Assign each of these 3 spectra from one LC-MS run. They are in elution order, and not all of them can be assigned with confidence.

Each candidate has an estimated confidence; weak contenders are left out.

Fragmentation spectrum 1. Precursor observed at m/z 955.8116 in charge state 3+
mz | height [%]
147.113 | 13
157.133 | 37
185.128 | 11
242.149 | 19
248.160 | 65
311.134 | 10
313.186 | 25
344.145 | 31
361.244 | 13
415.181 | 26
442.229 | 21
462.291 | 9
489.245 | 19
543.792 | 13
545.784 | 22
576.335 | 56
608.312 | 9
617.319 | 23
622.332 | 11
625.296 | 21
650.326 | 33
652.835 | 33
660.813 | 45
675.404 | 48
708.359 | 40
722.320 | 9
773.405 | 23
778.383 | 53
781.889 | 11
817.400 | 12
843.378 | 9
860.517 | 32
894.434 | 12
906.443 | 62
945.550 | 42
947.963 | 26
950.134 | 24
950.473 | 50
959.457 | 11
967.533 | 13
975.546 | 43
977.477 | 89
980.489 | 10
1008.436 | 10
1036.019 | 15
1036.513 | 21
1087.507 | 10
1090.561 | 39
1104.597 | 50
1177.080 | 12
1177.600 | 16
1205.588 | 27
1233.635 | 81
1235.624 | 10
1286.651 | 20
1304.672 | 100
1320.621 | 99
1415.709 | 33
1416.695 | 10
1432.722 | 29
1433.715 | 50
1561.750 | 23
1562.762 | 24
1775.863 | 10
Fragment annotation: none made
Ranked matches: unassigned

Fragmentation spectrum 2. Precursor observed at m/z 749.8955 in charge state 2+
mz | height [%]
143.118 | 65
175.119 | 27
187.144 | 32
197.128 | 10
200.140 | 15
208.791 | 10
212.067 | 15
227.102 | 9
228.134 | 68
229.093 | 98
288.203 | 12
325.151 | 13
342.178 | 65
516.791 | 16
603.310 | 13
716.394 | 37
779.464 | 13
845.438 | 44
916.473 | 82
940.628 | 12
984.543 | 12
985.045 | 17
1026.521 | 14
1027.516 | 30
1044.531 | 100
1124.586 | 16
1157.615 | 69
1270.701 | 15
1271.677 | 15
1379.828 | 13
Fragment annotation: none made
Ranked matches: unknown

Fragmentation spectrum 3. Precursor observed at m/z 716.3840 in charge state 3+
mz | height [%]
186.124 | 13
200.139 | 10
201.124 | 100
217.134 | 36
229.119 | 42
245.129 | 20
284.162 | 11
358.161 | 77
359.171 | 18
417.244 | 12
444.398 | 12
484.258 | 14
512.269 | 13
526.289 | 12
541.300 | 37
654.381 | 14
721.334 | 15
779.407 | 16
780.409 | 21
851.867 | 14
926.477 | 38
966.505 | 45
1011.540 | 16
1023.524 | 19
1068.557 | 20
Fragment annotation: none made
Ranked matches: not identified

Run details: Sample: Mus musculus. The study examines homozygous knock-in mice carrying the myofibrillar myopathy-associated filamin C p.W2711X truncation to uncover mechanisms of sarcomeric lesion formation. Type I and type II fibers were laser-microdissected from soleus muscle of homozygous and wild-type mice and compared by label-free spectral-counting proteomics. Laser microdissection of type I and II soleus fiber sarcoplasm; formic acid lysis, reduction/alkylation, tryptic digestion; ~200 ng peptides on UltiMate 3000 nano LC coupled to Q Exactive, label-free DDA; Mascot search, spectral counting. Recorded for this sample: material: soleus muscle fiber sarcoplasm, laser-microdissected; extract: tryptic digest. The enzyme used for digestion was trypsin. The measurements were made on Q Exactive.